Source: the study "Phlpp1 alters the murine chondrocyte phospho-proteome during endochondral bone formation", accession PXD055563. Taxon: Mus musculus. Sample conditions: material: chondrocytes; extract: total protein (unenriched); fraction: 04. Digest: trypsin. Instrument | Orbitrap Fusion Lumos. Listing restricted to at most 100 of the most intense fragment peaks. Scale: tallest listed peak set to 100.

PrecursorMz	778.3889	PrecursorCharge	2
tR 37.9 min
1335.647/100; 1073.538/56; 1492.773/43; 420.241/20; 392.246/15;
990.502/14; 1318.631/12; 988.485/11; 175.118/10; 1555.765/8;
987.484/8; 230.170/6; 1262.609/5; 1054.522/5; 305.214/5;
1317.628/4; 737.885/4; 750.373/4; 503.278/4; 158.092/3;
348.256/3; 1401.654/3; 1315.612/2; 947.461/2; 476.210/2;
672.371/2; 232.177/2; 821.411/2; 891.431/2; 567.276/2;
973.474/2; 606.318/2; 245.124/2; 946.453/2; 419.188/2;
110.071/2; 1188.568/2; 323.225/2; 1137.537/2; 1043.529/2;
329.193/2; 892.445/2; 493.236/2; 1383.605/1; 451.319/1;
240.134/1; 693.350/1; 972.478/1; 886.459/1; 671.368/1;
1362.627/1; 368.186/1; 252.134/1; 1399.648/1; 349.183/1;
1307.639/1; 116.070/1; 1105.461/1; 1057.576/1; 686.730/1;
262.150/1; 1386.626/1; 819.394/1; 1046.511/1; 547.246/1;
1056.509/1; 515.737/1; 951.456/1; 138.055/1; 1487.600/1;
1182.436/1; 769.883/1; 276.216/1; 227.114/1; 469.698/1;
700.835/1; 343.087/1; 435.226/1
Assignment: [TMTpro]-DM[Oxidation]PAAGSLGSSSR
Reliability: 99%
Molecular formula: C56[13C]7H107N17[15N]2O24S | Monoisotopic mass: 1554.7633 Da | Share of listed intensity explained: 22% | Protein: FAT atypical cadherin 1 (Fat1, A0A1L1SQU7) | Observed mass: 1554.763 Da
Peak labels:
175.118 → y1
262.150 → y2
349.183 → y3
493.236 → y5
606.318 → y6
693.350 → y7
750.373 → y8
821.411 → y9
892.445 → y10
420.241 → b1
567.276 → b2
158.092 → y1-NH3
245.124 → y2-NH3
419.188 → y4-NH3
476.210 → y5-NH3
972.478 → y11-NH3
503.278 → b2-CH4SO
671.368 → b4-CH4SO
886.459 → b7-CH4SO
392.246 → a1
1555.765 → p
305.214 → tag ion